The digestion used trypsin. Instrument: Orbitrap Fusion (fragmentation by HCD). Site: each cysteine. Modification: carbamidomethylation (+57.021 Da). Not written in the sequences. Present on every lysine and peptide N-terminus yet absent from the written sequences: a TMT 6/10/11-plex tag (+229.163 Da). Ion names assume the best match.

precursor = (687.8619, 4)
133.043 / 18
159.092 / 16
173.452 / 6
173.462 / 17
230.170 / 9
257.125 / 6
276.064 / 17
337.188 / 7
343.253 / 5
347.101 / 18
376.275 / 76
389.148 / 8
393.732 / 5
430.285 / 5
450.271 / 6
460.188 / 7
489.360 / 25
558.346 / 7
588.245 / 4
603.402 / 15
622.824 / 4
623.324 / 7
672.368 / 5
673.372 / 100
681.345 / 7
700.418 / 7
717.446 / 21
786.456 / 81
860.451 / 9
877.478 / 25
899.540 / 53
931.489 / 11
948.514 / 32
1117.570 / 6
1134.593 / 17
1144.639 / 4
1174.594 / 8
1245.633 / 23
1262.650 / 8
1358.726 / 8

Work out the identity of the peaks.
376.28 [y1]; 489.36 [y2]; 603.40 [y3]; 717.45 [y4]; 877.48 [y5]; 948.51 [y6]; 1134.59 [y7]; 1262.65 [y8]; 343.25 [b1]; 430.29 [b2]; 558.35 [b3]; 673.37 [b4]; 786.46 [b5]; 899.54 [b6]; 1174.59 [b8]; 1245.63 [b9]; 1358.73 [b10]; 700.42 [y4-17]; 860.45 [y5-17]; 931.49 [y6-17]; 1117.57 [y7-17]; 257.13 [internal QQ]; 276.06 [internal CD]; 347.10 [internal CDA]; 389.15 [internal LCD]; 460.19 [internal LCDA]; 133.04 [immonium C(cam)]; 159.09 [immonium W]; 230.17 [intact tag]

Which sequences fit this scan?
{"LSQDILCDALQQWACNNIK": 0.99}

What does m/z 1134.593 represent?
At m/z 1134.593 the ion is y7, which denotes the last 7 residues (WACNNIK), charge 1+.

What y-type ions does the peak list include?
y1, y2, y3, y4, y5, y6, y7 and y8.